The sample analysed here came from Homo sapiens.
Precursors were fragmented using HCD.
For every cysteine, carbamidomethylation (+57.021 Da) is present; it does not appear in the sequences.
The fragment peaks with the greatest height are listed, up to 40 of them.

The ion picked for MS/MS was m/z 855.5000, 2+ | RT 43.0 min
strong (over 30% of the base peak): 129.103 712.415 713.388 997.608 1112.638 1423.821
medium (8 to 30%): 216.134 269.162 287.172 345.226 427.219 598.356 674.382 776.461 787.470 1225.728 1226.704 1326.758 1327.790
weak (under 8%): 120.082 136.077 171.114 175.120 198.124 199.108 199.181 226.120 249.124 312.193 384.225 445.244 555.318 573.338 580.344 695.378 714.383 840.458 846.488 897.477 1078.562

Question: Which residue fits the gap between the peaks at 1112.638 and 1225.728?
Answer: A residue mass of 113.084, that of leucine or isoleucine (L/I), matches the observed gap of 113.090.

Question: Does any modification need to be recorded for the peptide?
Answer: No, nothing to report.

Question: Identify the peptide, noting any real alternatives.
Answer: ASKPTLDPIITVEGLR
Assignment confidence: 0.90
Close rivals: none

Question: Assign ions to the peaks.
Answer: 997.608 = y9 | 1423.821 = y13 | 1112.638 = y10 | 713.388 = b7 | 712.415 = y13 2+ | 776.461 = y14 2+ | 427.219 = PTLD internal | 216.134 = SK internal | 1225.728 = y11 | 674.382 = y6 | 1326.758 = y12 | 345.226 = y3 | 598.356 = b6 | 787.470 = y7 | 269.162 = b3-H2O | 287.172 = b3 | 846.488 = prec-H2O 2+ | 175.120 = y1 | 199.108 = PT internal | 312.193 = PTL internal | 580.344 = b6-H2O | 171.114 = GL internal | 198.124 = SK-H2O internal | 384.225 = b4 | 573.338 = y5 | 695.378 = b7-H2O

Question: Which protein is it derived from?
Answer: Cysteine-rich protein 2-binding protein (KAT14, Q9H8E8), residues 229 to 244.

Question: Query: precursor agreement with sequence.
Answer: Using the theoretical m/z of 855.4934, one obtains an error of +7.7 ppm.